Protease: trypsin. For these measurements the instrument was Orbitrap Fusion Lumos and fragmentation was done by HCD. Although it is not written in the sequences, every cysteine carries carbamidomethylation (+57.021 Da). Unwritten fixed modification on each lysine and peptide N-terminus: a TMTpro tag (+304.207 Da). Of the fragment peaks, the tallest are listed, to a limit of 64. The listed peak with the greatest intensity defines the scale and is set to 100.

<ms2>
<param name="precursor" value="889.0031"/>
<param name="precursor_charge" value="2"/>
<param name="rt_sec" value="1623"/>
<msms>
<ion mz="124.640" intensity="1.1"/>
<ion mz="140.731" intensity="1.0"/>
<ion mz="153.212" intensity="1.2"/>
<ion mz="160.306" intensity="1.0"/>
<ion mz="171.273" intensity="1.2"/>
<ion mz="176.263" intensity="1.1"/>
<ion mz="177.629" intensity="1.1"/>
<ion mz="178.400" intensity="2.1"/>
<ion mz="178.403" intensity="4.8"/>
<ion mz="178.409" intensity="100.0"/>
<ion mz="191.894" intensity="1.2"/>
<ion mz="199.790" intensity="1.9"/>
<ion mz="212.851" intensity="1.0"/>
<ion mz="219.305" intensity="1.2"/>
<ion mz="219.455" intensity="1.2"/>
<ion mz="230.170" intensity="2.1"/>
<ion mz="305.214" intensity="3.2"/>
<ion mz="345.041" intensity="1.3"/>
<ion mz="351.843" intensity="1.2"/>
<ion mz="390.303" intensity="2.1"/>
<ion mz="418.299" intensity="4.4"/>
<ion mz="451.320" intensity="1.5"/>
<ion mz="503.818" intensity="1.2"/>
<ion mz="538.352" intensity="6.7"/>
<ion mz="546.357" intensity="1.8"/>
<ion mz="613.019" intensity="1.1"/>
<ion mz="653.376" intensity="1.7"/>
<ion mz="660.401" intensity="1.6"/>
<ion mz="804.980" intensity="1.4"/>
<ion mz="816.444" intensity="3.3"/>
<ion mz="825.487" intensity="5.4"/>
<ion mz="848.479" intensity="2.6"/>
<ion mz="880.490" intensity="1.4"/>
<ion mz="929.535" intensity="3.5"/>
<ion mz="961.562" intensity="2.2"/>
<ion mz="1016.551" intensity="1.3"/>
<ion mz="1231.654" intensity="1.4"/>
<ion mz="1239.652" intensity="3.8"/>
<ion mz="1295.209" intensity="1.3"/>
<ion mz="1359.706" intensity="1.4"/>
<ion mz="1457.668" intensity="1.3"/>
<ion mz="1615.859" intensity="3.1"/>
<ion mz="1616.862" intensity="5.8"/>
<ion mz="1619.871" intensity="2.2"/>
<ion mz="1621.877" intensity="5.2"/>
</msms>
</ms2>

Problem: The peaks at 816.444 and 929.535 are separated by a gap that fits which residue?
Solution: The gap equals 113.091 and corresponds to leucine or isoleucine (L/I), which has a residue mass of 113.084.

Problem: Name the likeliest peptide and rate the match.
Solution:
- LQNTSLYDSK (99%)

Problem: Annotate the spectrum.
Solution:
451.320  y1+
538.352  y2+
653.376  y3+
816.444  y4+
929.535  y5+
1016.551  y6+
1231.654  y8+
1359.706  y9+
418.299  b1+
546.357  b2+
660.401  b3+
848.479  b5+
961.562  b6+
1239.652  b8+
390.303  a1+
880.490  p-NH3++
305.214  whole tag

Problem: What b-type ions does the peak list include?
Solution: b1, b2, b3, b5, b6 and b8.

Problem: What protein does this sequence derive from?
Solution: Protection of telomeres protein 1 (POT1, Q9NUX5), residues 413 to 422.

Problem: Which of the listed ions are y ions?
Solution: y1, y2, y3, y4, y5, y6, y8 and y9.

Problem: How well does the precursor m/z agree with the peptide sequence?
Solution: Expected m/z 889.0030; deviation +0.1 ppm.